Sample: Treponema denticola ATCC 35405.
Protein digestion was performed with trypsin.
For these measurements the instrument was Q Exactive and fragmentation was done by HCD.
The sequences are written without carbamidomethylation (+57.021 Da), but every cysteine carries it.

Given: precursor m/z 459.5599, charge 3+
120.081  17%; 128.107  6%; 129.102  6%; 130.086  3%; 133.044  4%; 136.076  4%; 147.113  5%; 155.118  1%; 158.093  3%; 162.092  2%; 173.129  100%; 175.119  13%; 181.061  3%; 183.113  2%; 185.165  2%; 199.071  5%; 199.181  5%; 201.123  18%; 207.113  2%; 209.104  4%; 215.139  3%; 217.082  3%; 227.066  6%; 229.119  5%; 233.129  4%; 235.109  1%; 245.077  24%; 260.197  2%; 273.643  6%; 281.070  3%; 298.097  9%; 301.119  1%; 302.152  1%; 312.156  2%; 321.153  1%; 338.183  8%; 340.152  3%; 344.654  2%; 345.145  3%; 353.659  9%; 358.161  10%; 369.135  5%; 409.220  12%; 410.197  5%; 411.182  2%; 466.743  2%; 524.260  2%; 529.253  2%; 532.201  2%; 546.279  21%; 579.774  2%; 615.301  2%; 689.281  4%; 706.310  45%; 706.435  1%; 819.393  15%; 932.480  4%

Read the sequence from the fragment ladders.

For the precursor at m/z 459.5599 in charge state 3+, the neutral mass is 1375.658 Da.

y series from the C-terminal end, starting value H2O + H+ (19.018):
y1 175.119: +156.101 = R
y2 338.183: +163.064 = Y
y3 409.220: +71.037 = A
y4 546.279: +137.059 = H
y5 706.310: +160.031 = C(+57.02)
y6 819.393: +113.083 = L/I
y7 932.480: +113.087 = L/I
Remainder from the last y ion to MH+: 444.19 = a gap, not read here

Reading, N- to C-terminus: <444.19>LLCHAYR (unresolved stretches are given as masses). Leu and Ile weigh the same, so both are written L.

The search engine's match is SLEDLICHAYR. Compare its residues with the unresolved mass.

444.19 = SLED (calculated 444.186)
Whole peptide: calculated 1375.655 Da, measured 1375.658.

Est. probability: 99%
Peaks accounted for: 133.044 = C(cam) immonium | 136.076 = Y immonium | 158.093 = y1-NH3+ | 173.129 = a2+ | 175.119 = y1+ | 183.113 = b2-H2O+ | 201.123 = b2+ | 207.113 = internal-AY-CO | 209.104 = internal-HA | 217.082 = internal-ED-CO | 227.066 = internal-ED-H2O | 229.119 = internal-DL | 235.109 = internal-AY | 245.077 = internal-ED | 273.643 = y4++ | 298.097 = internal-CH | 312.156 = b3-H2O+ | 321.153 = y2-NH3+ | 338.183 = y2+ | 340.152 = internal-LED-H2O | 345.145 = y5-NH3++ | 353.659 = y5++ | 358.161 = internal-LED | 369.135 = internal-CHA | 409.220 = y3+ | 410.197 = y6++ | 411.182 = internal-ICH | 466.743 = y7++ | 524.260 = y8++ | 529.253 = y4-NH3+ | 532.201 = internal-CHAY | 546.279 = y4+ | 579.774 = y9-H2O++ | 689.281 = y5-NH3+ | 706.310 = y5+ | 819.393 = y6+ | 932.480 = y7+